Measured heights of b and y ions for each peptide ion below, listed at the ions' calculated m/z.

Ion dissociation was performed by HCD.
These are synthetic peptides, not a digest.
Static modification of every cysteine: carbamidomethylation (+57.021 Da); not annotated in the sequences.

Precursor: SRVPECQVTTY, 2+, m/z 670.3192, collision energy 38
857.393 ... 1.000 = b7
569.304 ... 0.858 = b5
182.081 ... 0.566 = y1
283.129 ... 0.503 = y2
729.335 ... 0.390 = b6
343.209 ... 0.371 = b3
244.140 ... 0.325 = b2
956.462 ... 0.255 = b8
365.171 ... 0.167 = b6^2
429.200 ... 0.151 = b7^2
1057.510 ... 0.135 = b9
285.156 ... 0.104 = b5^2
478.735 ... 0.039 = b8^2
440.262 ... 0.038 = b4
529.258 ... 0.028 = b9^2
384.177 ... 0.028 = y3
1158.557 ... 0.022 = b10

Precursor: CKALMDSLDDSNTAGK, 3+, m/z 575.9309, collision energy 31
807.348 ... 1.000 = y8
806.354 ... 0.353 = b7
692.321 ... 0.317 = y7
577.294 ... 0.177 = y6
204.134 ... 0.136 = y2
920.432 ... 0.131 = y9
604.295 ... 0.122 = b5
360.164 ... 0.114 = b6^2
360.170 ... 0.114 = b3
473.254 ... 0.105 = b4
719.321 ... 0.087 = b6
719.330 ... 0.087 = y14^2
275.171 ... 0.087 = y3
147.113 ... 0.086 = y1
403.680 ... 0.082 = b7^2
790.340 ... 0.065 = b15^2
490.262 ... 0.052 = y5
289.133 ... 0.036 = b2
376.219 ... 0.035 = y4

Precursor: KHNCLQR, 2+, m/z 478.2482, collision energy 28
414.201 ... 1.000 = y6^2
690.335 ... 0.322 = y5
827.394 ... 0.161 = y6
576.292 ... 0.057 = y4
175.119 ... 0.054 = y1
266.161 ... 0.054 = b2
416.262 ... 0.017 = y3
303.178 ... 0.016 = y2
781.377 ... 0.009 = b6